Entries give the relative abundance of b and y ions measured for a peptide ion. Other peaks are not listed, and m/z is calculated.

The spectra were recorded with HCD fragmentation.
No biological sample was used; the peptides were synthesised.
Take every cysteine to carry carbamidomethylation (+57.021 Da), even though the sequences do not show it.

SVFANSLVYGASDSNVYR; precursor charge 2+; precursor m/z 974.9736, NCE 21
(175.1190,6.0) y(1)
(187.1077,4.0) b(2)
(334.1761,10.0) b(3)
(338.1823,15.0) y(2)
(405.2133,8.0) b(4)
(437.2507,3.0) y(3)
(519.2562,6.0) b(5)
(551.2936,4.0) y(4)
(606.2882,9.0) b(6)
(638.3256,9.0) y(5)
(719.3723,10.0) b(7)
(753.3526,11.0) y(6)
(772.8706,1.0) y(14)(2+)
(808.3892,4.0) y(15)(2+)
(818.4407,18.0) b(8)
(840.3846,31.0) y(7)
(881.9234,17.0) y(16)(2+)
(911.4218,15.0) y(8)
(968.4432,82.0) y(9)
(981.5040,10.0) b(9)
(1038.5255,4.0) b(10)
(1109.5626,7.0) b(11)
(1131.5065,100.0) y(10)
(1196.5946,2.0) b(12)
(1230.5750,47.0) y(11)
(1311.6216,1.0) b(13)
(1343.6591,13.0) y(12)
(1430.6910,10.0) y(13)
(1544.7340,8.0) y(14)
(1611.7649,3.0) b(16)
(1615.7711,3.0) y(15)

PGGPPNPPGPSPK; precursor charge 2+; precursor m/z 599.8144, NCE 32
(147.1128,3.0) y(1)
(155.0815,20.0) b(2)
(212.1030,27.0) b(3)
(244.1656,22.0) y(2)
(309.1557,21.0) b(4)
(331.1976,3.0) y(3)
(428.2504,4.0) y(4)
(445.7402,7.0) y(9)(2+)
(485.2718,10.0) y(5)
(494.2665,75.0) y(10)(2+)
(520.2514,28.0) b(6)
(522.7773,9.0) y(11)(2+)
(551.2880,5.0) y(12)(2+)
(582.3246,17.0) y(6)
(617.3042,3.0) b(7)
(679.3774,100.0) y(7)
(714.3569,1.0) b(8)
(771.3784,3.0) b(9)
(793.4203,9.0) y(8)
(890.4730,49.0) y(9)
(955.4632,7.0) b(11)
(987.5258,8.0) y(10)
(1044.5472,10.0) y(11)
(1101.5687,21.0) y(12)

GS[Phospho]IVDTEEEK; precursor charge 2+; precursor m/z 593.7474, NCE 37
(147.1128,16.0) y(1)
(225.0271,3.0) b(2)
(276.1554,33.0) y(2)
(405.1980,21.0) y(3)
(534.2406,14.0) y(4)
(635.2883,51.0) y(5)
(750.3152,100.0) y(6)
(849.3836,98.0) y(7)
(962.4677,2.0) y(8)

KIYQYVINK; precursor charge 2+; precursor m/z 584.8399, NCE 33
(147.1128,31.1) y(1)
(242.1863,15.6) b(2)
(261.1557,86.7) y(2)
(374.2398,48.9) y(3)
(473.3082,24.4) y(4)
(533.3082,8.9) b(4)
(636.3715,33.3) y(5)
(696.3715,24.4) b(5)
(764.4301,20.0) y(6)
(795.4399,37.8) b(6)
(908.5240,20.0) b(7)
(927.4935,100.0) y(7)
(1022.5670,4.4) b(8)
(1040.5775,31.1) y(8)

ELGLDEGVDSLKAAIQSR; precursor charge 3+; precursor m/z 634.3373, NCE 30
(175.1190,1.0) y(1)
(243.1339,7.0) b(2)
(262.1510,1.0) y(2)
(300.1554,7.0) b(3)
(387.2350,2.0) y(7)(2+)
(390.2096,5.0) y(3)
(413.2395,1.0) b(4)
(487.2931,4.0) y(9)(2+)
(503.2936,5.0) y(4)
(544.8066,9.0) y(10)(2+)
(574.3307,6.0) y(5)
(594.3408,5.0) y(11)(2+)
(622.8515,39.0) y(12)(2+)
(645.3679,13.0) y(6)
(687.3728,39.0) y(13)(2+)
(744.8863,100.0) y(14)(2+)
(773.4628,9.0) y(7)
(801.4283,11.0) y(15)(2+)
(829.9390,83.0) y(16)(2+)
(886.5469,3.0) y(8)
(973.5789,4.0) y(9)
(1088.6058,7.0) y(10)
(1244.6957,2.0) y(12)

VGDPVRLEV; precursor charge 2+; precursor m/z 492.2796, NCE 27
(118.0863,8.0) y(1)
(157.0972,17.0) b(2)
(247.1288,1.0) y(2)
(272.1241,36.0) b(3)
(356.7213,50.0) y(6)(2+)
(369.1768,1.0) b(4)
(414.2347,8.0) y(7)(2+)
(433.7402,10.0) b(8)(2+)
(468.2453,2.0) b(5)
(516.3140,8.0) y(4)
(615.3824,7.0) y(5)
(624.3464,4.0) b(6)
(712.4352,100.0) y(6)
(737.4304,5.0) b(7)
(827.4622,27.0) y(7)
(866.4730,16.0) b(8)
(884.4836,60.0) y(8)

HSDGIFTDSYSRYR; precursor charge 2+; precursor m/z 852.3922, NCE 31
(175.1190,8.0) y(1)
(225.0982,12.0) b(2)
(338.1823,3.0) y(2)
(340.1252,7.0) b(3)
(397.1466,4.0) b(4)
(494.2834,1.0) y(3)
(510.2307,10.0) b(5)
(597.7805,1.0) y(9)(2+)
(657.2991,5.0) b(6)
(682.8333,100.0) y(11)(2+)
(740.3468,11.0) y(12)(2+)
(758.3468,1.0) b(7)
(765.3364,2.0) b(13)(2+)
(783.8628,8.0) y(13)(2+)
(831.4108,34.0) y(6)
(873.3737,20.0) b(8)
(946.4377,2.0) y(7)
(1047.4854,2.0) y(8)
(1194.5538,4.0) y(9)
(1364.6593,3.0) y(11)
(1366.6022,1.0) b(12)
(1479.6863,1.0) y(12)
(1529.6655,2.0) b(13)
(1566.7183,1.0) y(13)

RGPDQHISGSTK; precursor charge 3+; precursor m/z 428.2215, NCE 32
(147.1128,27.0) y(1)
(214.1299,11.0) b(2)
(248.1605,25.0) y(2)
(346.1672,64.0) b(6)(2+)
(365.1981,21.0) y(7)(2+)
(392.2140,14.0) y(4)
(402.7092,10.0) b(7)(2+)
(426.2096,100.0) b(4)
(446.2252,10.0) b(8)(2+)
(474.7359,12.0) b(9)(2+)
(479.2460,64.0) y(5)
(518.2520,11.0) b(10)(2+)
(554.2681,94.0) b(5)
(592.3301,37.0) y(6)
(691.3270,44.0) b(6)

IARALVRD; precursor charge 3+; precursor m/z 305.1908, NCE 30
(134.0448,2.0) y(1)
(290.1459,2.0) y(2)
(341.2296,1.0) b(3)
(365.2219,4.0) y(6)(2+)
(389.2143,6.0) y(3)
(400.7405,100.0) y(7)(2+)
(412.2667,8.0) b(4)
(502.2984,4.0) y(4)
(573.3355,14.0) y(5)

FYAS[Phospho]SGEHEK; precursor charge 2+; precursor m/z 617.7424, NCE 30
(147.1128,23.0) y(1)
(276.1554,13.0) y(2)
(311.1390,100.0) b(2)
(382.1761,22.0) b(3)
(413.2143,28.0) y(3)
(462.6766,4.0) y(8)(2+)
(542.2569,5.0) y(4)
(544.2083,39.0) y(9)(2+)
(599.2784,31.0) y(5)
(686.3104,30.0) y(6)
(853.3088,44.0) y(7)
(924.3459,50.0) y(8)
(1087.4092,17.0) y(9)

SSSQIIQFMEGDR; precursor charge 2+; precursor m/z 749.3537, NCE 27
(175.0713,6.7) b(2)
(175.1190,8.9) y(1)
(347.1674,6.7) y(3)
(390.1619,17.8) b(4)
(476.2100,6.7) y(4)
(503.2460,24.4) b(5)
(607.2504,20.0) y(5)
(616.3301,6.7) b(6)
(754.3188,31.1) y(6)
(882.3774,73.3) y(7)
(995.4615,100.0) y(8)
(1108.5455,31.1) y(9)

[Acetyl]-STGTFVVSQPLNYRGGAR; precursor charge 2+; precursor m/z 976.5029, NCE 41
(175.1190,69.0) y(1)
(231.0975,6.0) b(2)
(246.1561,4.0) y(2)
(288.1190,61.0) b(3)
(303.1775,7.0) y(3)
(360.1990,45.0) y(4)
(389.1667,100.0) b(4)
(502.2752,26.0) y(9)(2+)
(536.2351,24.0) b(5)
(566.3045,3.0) y(10)(2+)
(609.8206,9.0) y(11)(2+)
(635.3035,15.0) b(6)
(659.3547,9.0) y(12)(2+)
(734.3719,4.0) b(7)
(782.4232,5.0) y(14)(2+)
(861.4577,5.0) y(16)(2+)
(889.4470,8.0) b(17)(2+)
(1003.5432,13.0) y(9)
(1131.6018,6.0) y(10)
(1159.5994,7.0) b(11)
(1218.6338,9.0) y(11)
(1317.7021,5.0) y(12)
(1416.7706,3.0) y(13)